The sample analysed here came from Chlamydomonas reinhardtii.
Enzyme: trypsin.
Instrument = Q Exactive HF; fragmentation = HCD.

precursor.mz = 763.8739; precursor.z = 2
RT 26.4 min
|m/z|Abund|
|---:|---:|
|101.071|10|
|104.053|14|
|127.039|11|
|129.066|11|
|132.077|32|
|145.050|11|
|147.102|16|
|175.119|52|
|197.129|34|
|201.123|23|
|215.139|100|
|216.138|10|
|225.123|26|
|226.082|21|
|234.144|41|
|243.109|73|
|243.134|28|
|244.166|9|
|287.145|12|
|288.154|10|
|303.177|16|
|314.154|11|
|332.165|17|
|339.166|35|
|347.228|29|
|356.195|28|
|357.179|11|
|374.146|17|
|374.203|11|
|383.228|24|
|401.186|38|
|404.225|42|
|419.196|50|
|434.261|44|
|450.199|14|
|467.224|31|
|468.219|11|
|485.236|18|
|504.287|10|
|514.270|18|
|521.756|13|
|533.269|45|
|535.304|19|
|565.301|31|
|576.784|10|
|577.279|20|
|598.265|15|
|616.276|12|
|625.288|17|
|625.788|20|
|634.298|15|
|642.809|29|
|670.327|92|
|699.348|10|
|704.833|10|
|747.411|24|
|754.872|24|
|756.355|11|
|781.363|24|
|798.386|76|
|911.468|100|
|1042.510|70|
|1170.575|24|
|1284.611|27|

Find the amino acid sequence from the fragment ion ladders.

The precursor at m/z 763.8739, charge 2+, has a neutral mass of 1525.733 Da.

y series from the C-terminal end, starting value H2O + H+ (19.018):
y1 175.119: +156.101 = R
y2 303.177: +128.058 = Q
y3 404.225: +101.048 = T
y4 533.269: +129.044 = E
y5 670.327: +137.058 = H
y6 798.386: +128.059 = Q
y7 911.468: +113.082 = L/I
y8 1042.510: +131.042 = M
y9 1170.575: +128.065 = Q
y10 1284.611: +114.036 = N
Last y ion to whole peptide (MH+): 242.13 = tentatively E + L/I, or K + N, order unknown

From a start of one proton (1.007), the b ions read from the N-terminal end:
b2 243.134: +242.127 = tentatively E + L/I, or K + N, order unknown
b3 357.179: +114.045 = N
b4 485.236: +128.057 = Q
b5 616.276: +131.040 = M

What the steps support is <gap 242.127>NQMLQHETQR; they leave the rest open. L stands for leucine or isoleucine, which have the same mass.

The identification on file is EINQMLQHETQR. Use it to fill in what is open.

The gap of 242.127 is EI, calculated 242.127.
Its calculated mass is 1525.731 Da, and the precursor gives 1525.733.

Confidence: high, 99%
Matched peaks:
* 101.071 = Q immonium
* 104.053 = M immonium
* 175.119 = y1
* 215.139 = a2
* 225.123 = b2-H2O
* 243.109 = int NQ
* 243.134 = b2
* 303.177 = y2
* 339.166 = b3-H2O
* 356.195 = int INQ
* 357.179 = b3
* 374.146 = int NQM
* 404.225 = y3
* 467.224 = b4-H2O
* 485.236 = b4
* 521.756 = y8++
* 533.269 = y4
* 576.784 = y9-H2O++
* 577.279 = y9-NH3++
* 598.265 = b5-H2O
* 616.276 = b5
* 634.298 = y10-NH3++
* 642.809 = y10++
* 670.327 = y5
* 699.348 = y11++
* 754.872 = parent-H2O++
* 781.363 = y6-NH3
* 798.386 = y6
* 911.468 = y7
* 1042.510 = y8
* 1170.575 = y9
* 1284.611 = y10